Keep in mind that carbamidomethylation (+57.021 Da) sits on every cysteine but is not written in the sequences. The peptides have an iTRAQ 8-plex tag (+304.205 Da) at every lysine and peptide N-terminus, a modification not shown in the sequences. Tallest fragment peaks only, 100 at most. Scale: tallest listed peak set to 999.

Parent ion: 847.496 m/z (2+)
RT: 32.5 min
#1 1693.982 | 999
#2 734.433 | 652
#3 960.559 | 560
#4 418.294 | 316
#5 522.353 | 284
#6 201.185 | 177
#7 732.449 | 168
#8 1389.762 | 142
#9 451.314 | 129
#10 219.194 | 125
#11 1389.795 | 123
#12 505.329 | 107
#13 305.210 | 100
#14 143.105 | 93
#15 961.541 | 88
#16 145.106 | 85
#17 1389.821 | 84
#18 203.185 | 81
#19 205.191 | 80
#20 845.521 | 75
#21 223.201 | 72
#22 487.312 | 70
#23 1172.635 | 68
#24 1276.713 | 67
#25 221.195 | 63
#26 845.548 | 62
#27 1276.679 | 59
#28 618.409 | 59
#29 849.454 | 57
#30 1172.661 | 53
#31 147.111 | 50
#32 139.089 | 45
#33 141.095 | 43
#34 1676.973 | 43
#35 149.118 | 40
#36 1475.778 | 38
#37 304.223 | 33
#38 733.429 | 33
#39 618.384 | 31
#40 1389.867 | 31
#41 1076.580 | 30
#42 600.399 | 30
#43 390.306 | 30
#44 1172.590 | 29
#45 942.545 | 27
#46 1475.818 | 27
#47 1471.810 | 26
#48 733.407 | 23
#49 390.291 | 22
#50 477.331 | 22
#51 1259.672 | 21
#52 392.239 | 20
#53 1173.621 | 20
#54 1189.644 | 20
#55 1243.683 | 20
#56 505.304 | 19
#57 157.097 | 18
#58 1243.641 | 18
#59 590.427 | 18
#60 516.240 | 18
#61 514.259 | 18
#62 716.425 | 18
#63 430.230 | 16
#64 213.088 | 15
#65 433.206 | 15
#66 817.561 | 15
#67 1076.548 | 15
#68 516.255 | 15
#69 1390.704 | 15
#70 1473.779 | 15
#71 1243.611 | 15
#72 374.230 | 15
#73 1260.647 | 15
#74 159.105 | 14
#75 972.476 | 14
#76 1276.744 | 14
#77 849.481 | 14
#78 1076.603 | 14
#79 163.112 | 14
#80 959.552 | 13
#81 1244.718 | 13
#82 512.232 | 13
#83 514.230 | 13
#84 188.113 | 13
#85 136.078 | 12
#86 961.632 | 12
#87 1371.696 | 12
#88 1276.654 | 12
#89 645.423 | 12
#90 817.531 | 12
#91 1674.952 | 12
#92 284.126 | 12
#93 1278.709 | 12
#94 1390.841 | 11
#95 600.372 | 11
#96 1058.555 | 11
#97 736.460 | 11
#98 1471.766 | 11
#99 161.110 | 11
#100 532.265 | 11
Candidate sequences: {"LSLNIDPDAK": "99%"}
Modifications: only the fixed ones
Cleavages seen: 8 of 9
From protein: Histidine kinase/HSP90-like ATPase domain-containing protein (HSP90B1, A0ABI7Y6V5)
Protein positions: 661-670
Protein's organism: Felis catus
Observed mass: 1692.977 Da
Order not shown by the fragments: P7-D8
Fragment annotation: intact tag = 305.21 | a1 = 390.31 | b1 = 418.29 | y1 = 451.31 | a2 = 477.33 | b2-H2O = 487.31 | b2 = 505.33 | y2 = 522.35 | b3-H2O = 600.40 | b3 = 618.41 | y4-H2O = 716.43 | b4 = 732.45 | y4 = 734.43 | b5 = 845.55 | y5 = 849.45 | b6-H2O = 942.55 | b6 = 960.56 | y7-H2O = 1058.56 | y7 = 1076.58 | b8 = 1172.64 | y8 = 1189.64 | b9 = 1243.68 | y9-NH3 = 1259.67 | y9 = 1276.71 | parent = 1693.98

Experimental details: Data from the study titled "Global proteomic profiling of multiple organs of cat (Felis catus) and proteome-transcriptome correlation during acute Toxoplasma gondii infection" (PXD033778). The origin of the sample is Felis catus. Enzyme: trypsin. Tandem mass spectra were obtained on TripleTOF 5600.